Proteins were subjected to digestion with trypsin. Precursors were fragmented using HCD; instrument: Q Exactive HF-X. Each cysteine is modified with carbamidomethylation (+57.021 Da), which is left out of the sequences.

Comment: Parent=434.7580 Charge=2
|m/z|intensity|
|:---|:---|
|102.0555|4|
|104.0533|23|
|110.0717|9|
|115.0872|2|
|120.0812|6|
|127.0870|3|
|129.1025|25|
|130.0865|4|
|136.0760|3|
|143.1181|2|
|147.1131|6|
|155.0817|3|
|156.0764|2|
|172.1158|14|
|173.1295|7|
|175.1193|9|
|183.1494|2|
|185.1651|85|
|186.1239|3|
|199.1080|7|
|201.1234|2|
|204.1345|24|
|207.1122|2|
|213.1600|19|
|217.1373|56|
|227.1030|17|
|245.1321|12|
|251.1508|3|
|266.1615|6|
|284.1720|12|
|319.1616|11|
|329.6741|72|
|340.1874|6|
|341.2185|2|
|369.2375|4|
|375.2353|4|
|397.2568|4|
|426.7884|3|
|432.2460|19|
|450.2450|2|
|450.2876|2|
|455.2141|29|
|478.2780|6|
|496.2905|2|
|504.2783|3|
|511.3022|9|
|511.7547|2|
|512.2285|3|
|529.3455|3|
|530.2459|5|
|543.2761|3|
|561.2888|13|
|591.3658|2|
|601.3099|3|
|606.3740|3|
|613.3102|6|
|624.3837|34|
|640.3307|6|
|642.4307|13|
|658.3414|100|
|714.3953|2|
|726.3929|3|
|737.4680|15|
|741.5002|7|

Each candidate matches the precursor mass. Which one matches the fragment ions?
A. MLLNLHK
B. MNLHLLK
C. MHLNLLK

The answer is A.

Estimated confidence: 0.99
Fragment matches:
104.05 imm. M
110.07 imm. H
129.10 y1-18
130.09 y1-17
147.11 y1
217.14 a2
245.13 b2
266.16 y2-18
284.17 y2
341.22 int. LLN
369.24 y6^2
397.26 y3
478.28 int. LNLH
511.30 y4
624.38 y5
737.47 y6